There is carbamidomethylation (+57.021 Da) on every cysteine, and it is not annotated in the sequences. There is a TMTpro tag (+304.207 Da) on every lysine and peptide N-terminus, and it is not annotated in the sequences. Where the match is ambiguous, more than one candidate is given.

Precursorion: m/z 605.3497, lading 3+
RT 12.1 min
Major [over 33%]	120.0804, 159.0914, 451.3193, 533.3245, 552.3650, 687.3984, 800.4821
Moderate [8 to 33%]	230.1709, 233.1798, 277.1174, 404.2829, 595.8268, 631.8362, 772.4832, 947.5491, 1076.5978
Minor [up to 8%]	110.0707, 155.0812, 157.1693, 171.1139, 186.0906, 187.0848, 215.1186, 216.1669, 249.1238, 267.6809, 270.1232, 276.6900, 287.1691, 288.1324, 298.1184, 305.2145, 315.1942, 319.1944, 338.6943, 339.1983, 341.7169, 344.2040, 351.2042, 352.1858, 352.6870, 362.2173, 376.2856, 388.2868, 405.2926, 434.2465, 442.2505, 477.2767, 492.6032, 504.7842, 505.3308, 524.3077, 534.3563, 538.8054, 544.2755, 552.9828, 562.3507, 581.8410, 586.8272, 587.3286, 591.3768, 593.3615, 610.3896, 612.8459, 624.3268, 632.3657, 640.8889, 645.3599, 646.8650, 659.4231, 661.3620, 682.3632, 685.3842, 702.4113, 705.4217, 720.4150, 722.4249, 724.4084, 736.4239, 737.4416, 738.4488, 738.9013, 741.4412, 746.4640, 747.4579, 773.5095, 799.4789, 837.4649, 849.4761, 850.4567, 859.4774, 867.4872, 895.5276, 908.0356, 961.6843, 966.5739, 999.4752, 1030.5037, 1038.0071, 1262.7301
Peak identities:
| m/z | ion |
|---|---|
| 451.32 | y(1) +K |
| 552.37 | y(2) +T |
| 276.69 | y(2)(2+) |
| 738.45 | y(3) +W |
| 867.49 | y(4) +E |
| 434.25 | y(4)(2+) |
| 404.28 | b(1) +V |
| 533.32 | b(2) +E |
| 687.40 | b(4) +PG |
| 800.48 | b(5) +L |
| 947.55 | b(6) +F |
| 1076.60 | b(7) +E |
| 534.36 | y(2)-H2O |
| 267.68 | y(2)-H2O(2+) |
| 849.48 | y(4)-H2O |
| 850.46 | y(4)-NH3 |
| 376.29 | a(1) |
| 505.33 | a(2) |
| 772.48 | a(5) |
| 155.08 | internal PG |
| 171.11 | internal GL |
| 249.12 | internal FE-CO |
| 270.12 | internal WT-H2O |
| 277.12 | internal FE |
| 288.13 | internal WT |
| 544.28 | internal PGLFE |
| 120.08 | F immonium |
| 159.09 | W immonium |
| 305.21 | cleaved tag |
Candidates, best first:
  VEPGLFEWTK, moderate
  VEPGIFEWTK, very low
These differ only by I and L, which have the same mass.

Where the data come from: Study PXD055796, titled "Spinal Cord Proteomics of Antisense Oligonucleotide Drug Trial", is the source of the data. Material from Homo sapiens was analysed. The sample: run type: fraction series; material: spinal cord tissue; extract: high-pH reversed-phase peptide fraction; fraction: 05. Digestion was done with trypsin. Which instrument and fragmentation? Orbitrap Astral and HCD.